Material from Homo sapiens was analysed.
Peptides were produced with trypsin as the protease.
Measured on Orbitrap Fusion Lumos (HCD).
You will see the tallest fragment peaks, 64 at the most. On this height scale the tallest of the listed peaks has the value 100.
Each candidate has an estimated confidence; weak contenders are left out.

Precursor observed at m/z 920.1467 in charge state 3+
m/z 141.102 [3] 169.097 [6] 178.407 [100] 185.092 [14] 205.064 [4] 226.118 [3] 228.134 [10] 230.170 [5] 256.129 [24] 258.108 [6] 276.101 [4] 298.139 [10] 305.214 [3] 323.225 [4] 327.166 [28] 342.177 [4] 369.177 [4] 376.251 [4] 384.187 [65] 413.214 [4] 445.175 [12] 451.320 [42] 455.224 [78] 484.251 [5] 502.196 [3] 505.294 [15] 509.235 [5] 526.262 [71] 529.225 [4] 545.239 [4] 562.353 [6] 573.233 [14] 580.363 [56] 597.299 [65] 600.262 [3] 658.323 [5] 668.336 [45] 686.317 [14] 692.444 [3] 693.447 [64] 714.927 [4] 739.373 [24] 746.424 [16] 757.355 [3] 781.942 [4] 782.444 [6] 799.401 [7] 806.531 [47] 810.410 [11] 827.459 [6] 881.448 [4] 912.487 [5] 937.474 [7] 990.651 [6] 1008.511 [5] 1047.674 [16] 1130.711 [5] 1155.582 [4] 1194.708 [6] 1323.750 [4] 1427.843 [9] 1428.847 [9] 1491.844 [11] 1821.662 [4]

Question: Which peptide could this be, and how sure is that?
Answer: [Acetyl]-AAAAGAAAAAAAEGEAPAEM[Oxidation]GALLLEK[TMTpro] (99%)

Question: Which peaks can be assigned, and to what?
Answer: {"internal AP-CO": 141.102, "internal AP": 169.097, "b2": 185.092, "internal M[Oxidation]G": 205.064, "a3": 228.134, "b3": 256.129, "internal AEG": 258.108, "internal M[Oxidation]GA": 276.101, "internal EAP": 298.139, "cleaved tag": 305.214, "b4": 327.166, "internal EAPA": 369.177, "b5": 384.187, "internal PAEM[Oxidation]": 445.175, "y1": 451.320, "b6": 455.224, "internal PAEM[Oxidation]G": 502.196, "b7": 526.262, "y2-H2O": 562.353, "internal PAEM[Oxidation]GA": 573.233, "y2": 580.363, "b8": 597.299, "b9": 668.336, "y3": 693.447, "b10": 739.373, "y11^2": 746.424, "y12^2": 781.942, "y12^2 M+1": 782.444, "y4": 806.531, "b11": 810.410, "b12": 881.448, "y6": 990.651, "y7": 1047.674, "y8-CH4SO": 1130.711, "y8": 1194.708, "y9": 1323.750, "y11-CH4SO": 1427.843, "y11-CH4SO M+1": 1428.847, "y11": 1491.844}

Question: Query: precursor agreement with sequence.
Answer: Theoretical m/z = 920.1466, thus error = +0.1 ppm.